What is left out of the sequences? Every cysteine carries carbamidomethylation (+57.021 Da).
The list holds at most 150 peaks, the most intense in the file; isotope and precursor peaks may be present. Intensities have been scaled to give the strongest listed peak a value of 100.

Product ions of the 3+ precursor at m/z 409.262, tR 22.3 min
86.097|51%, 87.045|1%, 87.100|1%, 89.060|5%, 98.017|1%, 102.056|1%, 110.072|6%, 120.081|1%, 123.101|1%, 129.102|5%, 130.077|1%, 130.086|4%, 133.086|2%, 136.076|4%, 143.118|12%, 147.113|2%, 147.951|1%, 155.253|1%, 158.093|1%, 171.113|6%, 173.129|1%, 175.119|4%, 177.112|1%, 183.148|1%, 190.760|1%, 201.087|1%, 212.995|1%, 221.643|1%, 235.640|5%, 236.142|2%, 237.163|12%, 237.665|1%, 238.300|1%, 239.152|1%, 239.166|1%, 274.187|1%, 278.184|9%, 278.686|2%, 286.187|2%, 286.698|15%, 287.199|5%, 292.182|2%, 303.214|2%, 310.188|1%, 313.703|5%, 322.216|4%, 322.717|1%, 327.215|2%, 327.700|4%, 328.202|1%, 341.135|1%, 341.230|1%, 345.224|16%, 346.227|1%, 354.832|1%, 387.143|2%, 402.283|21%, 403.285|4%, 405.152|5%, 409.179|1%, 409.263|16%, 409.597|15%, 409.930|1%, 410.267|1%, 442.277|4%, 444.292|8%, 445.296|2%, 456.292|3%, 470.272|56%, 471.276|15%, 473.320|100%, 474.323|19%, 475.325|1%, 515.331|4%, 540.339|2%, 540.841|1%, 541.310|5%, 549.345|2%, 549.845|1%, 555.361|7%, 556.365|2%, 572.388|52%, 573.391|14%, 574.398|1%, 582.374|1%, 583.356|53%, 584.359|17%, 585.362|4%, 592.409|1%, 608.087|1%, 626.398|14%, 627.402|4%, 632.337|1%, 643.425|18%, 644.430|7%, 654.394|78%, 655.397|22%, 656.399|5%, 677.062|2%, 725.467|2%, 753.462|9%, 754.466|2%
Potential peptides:
- IRAEIAVAVRK (prob. 0.99)
Chemical formula: C54H100N18O14 | Calculated monoisotopic mass: 1224.7666 Da | Cleavages seen: 8 of 10 | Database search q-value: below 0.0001 | Protein match: 5-methyltetrahydropteroyltriglutamate--homocysteine methyltransferase (metE, Q0K0V6) | Location: 462-472 | Organism: Cupriavidus necator | Measured neutral mass: 1224.764 Da | Order taken from the database: I1-A3
Peak identities: 473.320 is y4, 654.394 is b6, 470.272 is b4, 583.356 is b5, 572.388 is y5, 86.097 is immonium L/I, 655.397 is b6 isotope, 402.283 is y3, 474.323 is y4 isotope, 643.425 is y6, 584.359 is b5 isotope, 409.263 is p³⁺, 286.698 is y5²⁺, 471.276 is b4 isotope, 409.597 is p³⁺ isotope, 626.398 is y6-NH3, 573.391 is y5 isotope, 237.163 is y4²⁺, 143.118 is internal AV-CO, 753.462 is b7, 278.184 is y5-NH3²⁺, 644.430 is y6 isotope, 555.361 is y5-NH3, 171.113 is internal AV, 287.199 is y5²⁺ isotope, 313.703 is y6-NH3²⁺, 129.102 is y1-H2O, 235.640 is b4²⁺, 656.399 is b6 2nd isotope, 327.700 is b6²⁺, 322.216 is y6²⁺, 403.285 is y3 isotope, 627.402 is y6-NH3 isotope, 130.086 is y1-NH3, 442.277 is a4, 585.362 is b5 2nd isotope, 456.292 is y4-NH3, 754.466 is b7 isotope, 725.467 is a7, 278.686 is y5-NH3²⁺ isotope, 292.182 is b5²⁺, 556.365 is y5-NH3 isotope, 303.214 is y2, 540.339 is b10²⁺, 147.113 is y1, 327.215 is internal AVR, 236.142 is b4²⁺ isotope, 286.187 is y2-NH3, 322.717 is y6²⁺ isotope, 237.665 is y4²⁺ isotope, 87.100 is immonium L/I isotope, 475.325 is y4 2nd isotope, 409.930 is p³⁺ 2nd isotope, 328.202 is b6²⁺ isotope, 574.398 is y5 2nd isotope, 102.056 is immonium E, 540.841 is b10²⁺ isotope, 201.087 is internal AE, 341.230 is b3, 410.267 is p³⁺ 3rd isotope

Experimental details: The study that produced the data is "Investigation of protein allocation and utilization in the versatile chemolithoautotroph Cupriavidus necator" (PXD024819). organism=Cupriavidus necator H16. Sample details: strain: H16 (DSM 428); genome: GCA_000009285.2; material: whole cells; setting: chemostat steady state; medium: minimal medium, ammonium limitation (fructose carbon source); dilution rate: 0.20 per hour. The protease here was trypsin. Fragmentation: HCD; instrument: Q Exactive HF.